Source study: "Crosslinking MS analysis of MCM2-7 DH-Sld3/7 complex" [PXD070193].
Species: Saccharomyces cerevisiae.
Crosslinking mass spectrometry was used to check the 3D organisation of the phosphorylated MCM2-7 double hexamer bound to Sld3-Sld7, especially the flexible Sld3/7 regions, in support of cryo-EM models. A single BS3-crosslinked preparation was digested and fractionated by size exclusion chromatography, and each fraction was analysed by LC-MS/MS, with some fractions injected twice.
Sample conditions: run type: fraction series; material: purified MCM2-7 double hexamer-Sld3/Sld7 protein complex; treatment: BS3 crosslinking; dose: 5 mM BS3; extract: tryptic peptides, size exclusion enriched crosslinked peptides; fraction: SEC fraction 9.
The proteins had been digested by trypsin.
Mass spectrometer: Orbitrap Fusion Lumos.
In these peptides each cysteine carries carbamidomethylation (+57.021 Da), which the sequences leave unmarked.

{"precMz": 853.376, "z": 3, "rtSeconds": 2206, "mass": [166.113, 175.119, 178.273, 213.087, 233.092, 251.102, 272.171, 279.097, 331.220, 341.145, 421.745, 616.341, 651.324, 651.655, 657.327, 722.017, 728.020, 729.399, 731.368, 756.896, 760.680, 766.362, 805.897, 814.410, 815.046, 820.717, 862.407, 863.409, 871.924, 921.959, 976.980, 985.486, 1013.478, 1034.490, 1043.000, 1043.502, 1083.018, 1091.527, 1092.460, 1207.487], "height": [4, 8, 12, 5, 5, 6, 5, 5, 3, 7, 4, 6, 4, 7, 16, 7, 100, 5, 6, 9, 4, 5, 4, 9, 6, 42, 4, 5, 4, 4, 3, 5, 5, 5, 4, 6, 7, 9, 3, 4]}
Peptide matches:
1. YDPDQVDDREQQELS(+79.97)LSERR | 60%
2. YDPDQVDDREQQELSLS(+79.97)ERR | 40%
Positional isomers that this scan does not fully resolve.
Taxon: Saccharomyces cerevisiae
Neutral mass: 2557.106 Da
Interpreted peaks (top candidate):
  166.11 y2^2+
  175.12 y1
  251.10 a2
  279.10 b2
  331.22 y2
  341.15 int. PDQ
  421.75 y7-98^2+
  729.40 y6-98
  756.90 y12-98^2+
  760.68 y18^3+
  814.41 y13-98^2+
  820.72 precursor-98^3+
  871.92 y14-98^2+
  985.49 y16-98^2+
  1043.00 y17-98^2+
  1043.50 y17-98^2+ iso1
  1091.53 y18-98^2+